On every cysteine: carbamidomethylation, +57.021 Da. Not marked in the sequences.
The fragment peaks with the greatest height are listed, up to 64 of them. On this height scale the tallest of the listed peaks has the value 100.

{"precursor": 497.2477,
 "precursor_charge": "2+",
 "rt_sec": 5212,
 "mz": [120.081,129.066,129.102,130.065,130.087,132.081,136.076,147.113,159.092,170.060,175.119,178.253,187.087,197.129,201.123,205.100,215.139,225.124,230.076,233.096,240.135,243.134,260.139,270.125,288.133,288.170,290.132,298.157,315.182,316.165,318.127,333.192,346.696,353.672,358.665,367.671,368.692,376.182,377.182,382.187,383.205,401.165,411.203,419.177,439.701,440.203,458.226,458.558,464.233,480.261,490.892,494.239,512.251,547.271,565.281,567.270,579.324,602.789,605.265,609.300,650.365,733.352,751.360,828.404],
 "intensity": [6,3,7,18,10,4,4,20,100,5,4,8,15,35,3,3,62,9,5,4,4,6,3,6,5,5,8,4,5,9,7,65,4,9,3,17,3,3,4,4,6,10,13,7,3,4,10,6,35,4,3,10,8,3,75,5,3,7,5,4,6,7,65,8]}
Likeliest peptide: ELWTMWK (confidence 99%)
PTMs: none
Calculated mass: 992.4790 Da
Precursor error: +1.9 ppm
Bond coverage: 5 of 6
Measured neutral mass: 992.481 Da
Ions assigned: 159.092 -> immonium W; 565.281 -> y(4); 333.192 -> y(2); 751.360 -> y(5); 215.139 -> a(2); 464.233 -> y(3); 147.113 -> y(1); 367.671 -> y(5)-NH3^2; 411.203 -> b(3)-H2O; 130.087 -> y(1)-NH3; 401.165 -> int(WTM-H2O); 225.124 -> b(2)-H2O; 316.165 -> y(2)-NH3; 290.132 -> int(MW-CO); 512.251 -> b(4)-H2O; 129.102 -> y(1)-H2O; 419.177 -> int(WTM); 733.352 -> y(5)-H2O; 318.127 -> int(MW); 270.125 -> int(WT-H2O); 243.134 -> b(2); 288.133 -> int(WT); 315.182 -> y(2)-H2O; 233.096 -> int(TM); 547.271 -> y(4)-H2O; 260.139 -> int(WT-CO); 376.182 -> y(5)^2; 205.100 -> int(TM-CO)

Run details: Species: Moorella thermoacetica ATCC 39073. The sample: strain: ATCC 39073. Digestion was done with trypsin. Instrument = Orbitrap Fusion Lumos; fragmentation = HCD.